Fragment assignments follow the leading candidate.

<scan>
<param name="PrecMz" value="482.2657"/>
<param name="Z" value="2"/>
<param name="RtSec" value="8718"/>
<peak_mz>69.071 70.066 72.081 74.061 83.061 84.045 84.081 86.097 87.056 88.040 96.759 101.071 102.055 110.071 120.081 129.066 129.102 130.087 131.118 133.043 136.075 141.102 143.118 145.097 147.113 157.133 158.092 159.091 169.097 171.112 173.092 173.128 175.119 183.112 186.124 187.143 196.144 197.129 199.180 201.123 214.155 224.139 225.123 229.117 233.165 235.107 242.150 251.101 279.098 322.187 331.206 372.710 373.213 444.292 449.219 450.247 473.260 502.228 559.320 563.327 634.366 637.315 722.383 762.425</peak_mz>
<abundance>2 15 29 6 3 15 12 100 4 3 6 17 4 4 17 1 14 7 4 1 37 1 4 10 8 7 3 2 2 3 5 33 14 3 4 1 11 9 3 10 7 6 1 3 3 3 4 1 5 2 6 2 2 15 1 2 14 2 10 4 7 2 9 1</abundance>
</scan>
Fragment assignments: 72.081 = Imm-V, 84.045 = Imm-Q-NH3, 86.097 = Imm-L/I, 88.040 = Imm-D, 101.071 = a1, 136.075 = Imm-Y, 143.118 = internal LG-CO, 158.092 = y1-NH3, 171.112 = internal LG, 175.119 = y1, 201.123 = internal DL-CO, 214.155 = a2, 224.139 = b2-H2O, 225.123 = b2-NH3, 229.117 = internal DL, 242.150 = b2, 251.101 = internal YD-CO, 279.098 = internal YD, 331.206 = y3, 444.292 = y4, 473.260 = p-H2O^2, 502.228 = b4-H2O, 559.320 = y5, 722.383 = y6
Assignment: QLYDLGVR 99%
Mass error: -1.7 ppm | Matched intensity: 58%

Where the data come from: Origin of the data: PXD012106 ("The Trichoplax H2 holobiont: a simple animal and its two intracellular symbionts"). Sample origin: Trichoplax sp. H2. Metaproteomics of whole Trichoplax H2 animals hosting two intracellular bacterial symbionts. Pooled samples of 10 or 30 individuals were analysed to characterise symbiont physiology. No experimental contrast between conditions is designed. Conditions of this sample: material: whole animals. The proteins were cleaved with trypsin. Instrument used: Q Exactive. Fragmentation used: HCD.